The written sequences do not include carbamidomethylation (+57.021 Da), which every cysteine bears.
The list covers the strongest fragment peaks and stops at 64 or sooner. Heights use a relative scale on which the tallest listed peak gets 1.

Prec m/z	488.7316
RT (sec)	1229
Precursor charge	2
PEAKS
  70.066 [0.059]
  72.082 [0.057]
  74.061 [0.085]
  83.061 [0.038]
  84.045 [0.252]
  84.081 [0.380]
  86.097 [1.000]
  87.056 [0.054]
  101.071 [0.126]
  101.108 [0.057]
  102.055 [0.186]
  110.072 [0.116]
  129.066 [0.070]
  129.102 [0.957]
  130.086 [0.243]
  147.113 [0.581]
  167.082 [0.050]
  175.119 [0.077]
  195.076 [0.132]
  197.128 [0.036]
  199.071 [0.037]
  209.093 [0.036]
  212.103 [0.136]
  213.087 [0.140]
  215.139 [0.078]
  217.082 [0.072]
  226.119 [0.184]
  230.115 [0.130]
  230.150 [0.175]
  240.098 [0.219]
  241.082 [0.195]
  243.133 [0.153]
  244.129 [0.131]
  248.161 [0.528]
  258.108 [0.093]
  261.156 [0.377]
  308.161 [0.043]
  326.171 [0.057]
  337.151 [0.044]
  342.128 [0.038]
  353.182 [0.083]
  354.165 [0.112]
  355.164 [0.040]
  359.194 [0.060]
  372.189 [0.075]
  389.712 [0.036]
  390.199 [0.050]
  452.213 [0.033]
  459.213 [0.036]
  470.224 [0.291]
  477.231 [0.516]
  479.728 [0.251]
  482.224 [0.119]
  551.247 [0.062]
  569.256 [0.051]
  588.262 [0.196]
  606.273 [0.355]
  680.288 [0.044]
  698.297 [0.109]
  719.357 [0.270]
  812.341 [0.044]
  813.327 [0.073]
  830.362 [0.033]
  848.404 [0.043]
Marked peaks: 147.113 is y1 +K, 261.156 is y2 +N, 390.199 is y3 +E, 477.231 is y4 +S, 606.273 is y5 +E, 719.357 is y6 +L, 848.404 is y7 +E, 258.108 is b2 +QE, 129.102 is y1-18, 130.086 is y1-17, 244.129 is y2-17, 372.189 is y3-18, 588.262 is y5-18, 240.098 is b2-18, 241.082 is b2-17, 353.182 is b3-18, 354.165 is b3-17, 482.224 is b4-18, 569.256 is b5-18, 698.297 is b6-18, 812.341 is b7-18, 813.327 is b7-17, 101.071 is a1, 230.115 is a2, 479.728 is precursor-18^2, 199.071 is internal ES-18, 215.139 is internal EL-28, 217.082 is internal ES, 243.133 is internal EL, 84.045 is imm(E-18), 84.081 is imm(K-17), 86.097 is imm(L/I), 87.056 is imm(N), 101.108 is imm(K), 102.055 is imm(E)
Call: QELESENK - 99%
Precursor error: -2.3 ppm
Intensity explained: 74%
Measured neutral mass: 975.449 Da

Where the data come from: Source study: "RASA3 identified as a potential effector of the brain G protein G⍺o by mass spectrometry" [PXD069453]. Source species: Mus musculus. Sample details: material: whole brain lysate immunoprecipitate; treatment: anti-Gαo IP, GDP; dose: 100 µM nucleotide; extract: gel plug in-gel tryptic digest. Enzyme: trypsin. MS used: Q Exactive Plus.